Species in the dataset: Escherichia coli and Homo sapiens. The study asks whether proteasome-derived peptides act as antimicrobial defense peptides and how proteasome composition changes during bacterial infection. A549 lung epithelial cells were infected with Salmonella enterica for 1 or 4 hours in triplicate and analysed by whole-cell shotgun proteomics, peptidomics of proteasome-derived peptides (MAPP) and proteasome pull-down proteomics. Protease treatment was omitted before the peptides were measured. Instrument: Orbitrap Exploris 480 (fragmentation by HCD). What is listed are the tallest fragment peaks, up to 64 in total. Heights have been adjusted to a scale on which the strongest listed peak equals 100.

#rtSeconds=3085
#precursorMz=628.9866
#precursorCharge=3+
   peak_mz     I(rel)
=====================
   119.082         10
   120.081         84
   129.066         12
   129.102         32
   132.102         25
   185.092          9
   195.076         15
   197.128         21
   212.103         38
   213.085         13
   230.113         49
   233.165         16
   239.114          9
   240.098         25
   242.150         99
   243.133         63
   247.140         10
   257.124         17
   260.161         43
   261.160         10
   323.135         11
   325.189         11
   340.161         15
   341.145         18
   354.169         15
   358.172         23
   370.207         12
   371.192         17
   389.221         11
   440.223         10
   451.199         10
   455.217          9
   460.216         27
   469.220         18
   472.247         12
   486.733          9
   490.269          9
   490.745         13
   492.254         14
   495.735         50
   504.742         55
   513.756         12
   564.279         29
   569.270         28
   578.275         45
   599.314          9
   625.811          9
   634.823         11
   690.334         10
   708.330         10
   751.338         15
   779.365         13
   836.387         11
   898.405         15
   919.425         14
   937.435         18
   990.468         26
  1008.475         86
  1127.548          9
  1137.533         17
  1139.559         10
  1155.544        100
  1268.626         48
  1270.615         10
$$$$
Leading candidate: [Acetyl]-SKPHSEAGTAFIQTQQL, secure
PTMs: acetylation on the N-terminus
Formula: C82H129N23O28
Precursor error: +0.1 ppm
Backbone bonds with an ion: 10 of 16
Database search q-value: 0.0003
Protein: Pyruvate kinase PKM (PKM, P14618)
Position in protein: 2-18
Protein's organism: Homo sapiens
Measured neutral mass: 1883.938 Da
Fragment assignments: {"120.081": "Imm-F", "129.066": "int. AG", "132.102": "y1", "212.103": "int. QT-H2O", "230.113": "int. QT", "233.165": "int. FI-CO", "242.150": "y2-H2O", "243.133": "y2-NH3", "257.124": "int. QQ", "260.161": "y2", "261.160": "int. FI", "340.161": "int. QTQ-H2O", "358.172": "int. QTQ", "370.207": "y3-H2O", "371.192": "y3-NH3", "389.221": "int. FIQ", "460.216": "b9-H2O++", "469.220": "b9++", "490.269": "int. FIQT", "492.254": "b4", "495.735": "b10-H2O++", "504.742": "b10++", "569.270": "b11-H2O++", "578.275": "b11++", "599.314": "y5-H2O", "625.811": "b12-H2O++", "634.823": "b12++", "708.330": "b6", "779.365": "b7", "836.387": "b8", "919.425": "b9-H2O", "937.435": "b9", "990.468": "b10-H2O", "1008.475": "b10", "1127.548": "a11", "1137.533": "b11-H2O", "1155.544": "b11", "1268.626": "b12"}